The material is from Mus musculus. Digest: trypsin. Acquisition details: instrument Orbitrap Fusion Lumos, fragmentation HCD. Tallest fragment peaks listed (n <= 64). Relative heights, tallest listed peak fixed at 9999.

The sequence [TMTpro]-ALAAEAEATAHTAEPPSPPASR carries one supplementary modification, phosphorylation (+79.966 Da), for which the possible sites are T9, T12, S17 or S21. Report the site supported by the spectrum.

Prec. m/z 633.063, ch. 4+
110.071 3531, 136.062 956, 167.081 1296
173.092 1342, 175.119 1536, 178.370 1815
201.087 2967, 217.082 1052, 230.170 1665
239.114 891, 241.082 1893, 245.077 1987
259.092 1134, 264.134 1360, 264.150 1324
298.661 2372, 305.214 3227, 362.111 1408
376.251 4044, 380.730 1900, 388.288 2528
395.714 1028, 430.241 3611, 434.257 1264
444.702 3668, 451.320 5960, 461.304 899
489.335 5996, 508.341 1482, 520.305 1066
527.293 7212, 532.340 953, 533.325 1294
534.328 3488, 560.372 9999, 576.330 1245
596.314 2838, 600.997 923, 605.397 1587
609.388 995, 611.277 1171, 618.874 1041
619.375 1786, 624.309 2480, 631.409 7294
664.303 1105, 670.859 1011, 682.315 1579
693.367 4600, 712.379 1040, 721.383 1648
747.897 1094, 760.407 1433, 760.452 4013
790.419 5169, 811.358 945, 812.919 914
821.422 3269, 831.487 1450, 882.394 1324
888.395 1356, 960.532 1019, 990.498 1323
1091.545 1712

Take y5^2 at 264.150, y4 at 430.241 and y5 at 527.293: this evidence fits S17 and not S21. The evidence from y8^2 at 444.702, b12^2 at 721.383 and b14^2 at 821.422 fits S17 and not T12. Ion evidence (y8^2 at 444.702, b12^2 at 721.383 and b14^2 at 821.422) fits S17, not T9. S17 carries the modification: [TMTpro]-ALAAEAEATAHTAEPPS[Phospho]PPASR.

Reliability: confident
Identified fragments:
Imm-H 110.071
internal AT 173.092
y1 175.119
internal AE 201.087
internal HT 239.114
y5^2 264.150
y6-H3PO4^2 298.661
intact tag 305.214
internal PPS[Phospho] 362.111
b1 376.251
y8-H3PO4^2 395.714
y4 430.241
y8^2 444.702
b2 489.335
y5 527.293
b3 560.372
y6-H3PO4 596.314
b4 631.409
b11^2 670.859
y7-H3PO4 693.367
b12-H2O^2 712.379
b12^2 721.383
b13-H2O^2 747.897
b5 760.452
y8-H3PO4 790.419
b14^2 821.422
b6 831.487
y8 888.395
b7 960.532
y10-H3PO4 990.498
y11-H3PO4 1091.545